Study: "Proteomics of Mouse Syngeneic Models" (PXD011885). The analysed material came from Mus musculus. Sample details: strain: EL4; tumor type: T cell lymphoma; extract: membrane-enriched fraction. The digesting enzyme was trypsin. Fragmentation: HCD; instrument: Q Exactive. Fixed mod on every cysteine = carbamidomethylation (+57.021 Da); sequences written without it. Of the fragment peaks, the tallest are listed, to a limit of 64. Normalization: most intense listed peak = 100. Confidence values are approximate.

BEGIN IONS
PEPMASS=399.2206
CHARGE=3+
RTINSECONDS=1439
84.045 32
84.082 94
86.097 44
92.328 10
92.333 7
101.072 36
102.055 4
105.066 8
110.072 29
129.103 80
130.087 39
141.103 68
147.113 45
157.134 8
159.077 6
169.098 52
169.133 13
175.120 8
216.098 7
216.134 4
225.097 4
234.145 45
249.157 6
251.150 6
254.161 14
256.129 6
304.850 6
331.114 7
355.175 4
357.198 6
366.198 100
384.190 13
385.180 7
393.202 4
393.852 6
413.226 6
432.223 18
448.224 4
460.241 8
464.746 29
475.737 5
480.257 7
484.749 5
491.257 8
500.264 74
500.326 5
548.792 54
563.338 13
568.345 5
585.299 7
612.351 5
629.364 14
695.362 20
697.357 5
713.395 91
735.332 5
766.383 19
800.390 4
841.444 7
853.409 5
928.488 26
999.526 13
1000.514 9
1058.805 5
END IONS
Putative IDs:
1) VPASQPRPESK (prob. 0.99)
Modifications: none
Chemical formula: C51H86N16O17
Share of listed intensity explained: 63%
Backbone bonds with an ion: 7 of 10
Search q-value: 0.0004
From protein: Ras GTPase-activating protein-binding protein 1 (G3bp1, P97855)
Species: Mus musculus
Peak annotations:
y(10)^3 366.198
immonium K-NH3 84.082
y(6) 713.395
y(1)-H2O 129.103
y(9)^2 500.264
y(10)^2 548.792
y(1) 147.113
y(2) 234.145
y(1)-NH3 130.087
immonium Q 101.072
immonium E-H2O 84.045
y(8)^2 464.746
y(8) 928.488
internal-PASQ 384.190
y(9) 999.526
a(2) 169.133
y(9)-H2O^2 491.257
y(4) 460.241
internal-PRPE 480.257
internal-PAS 256.129
y(6)^2 357.198
immonium E 102.055
y(2)-H2O 216.134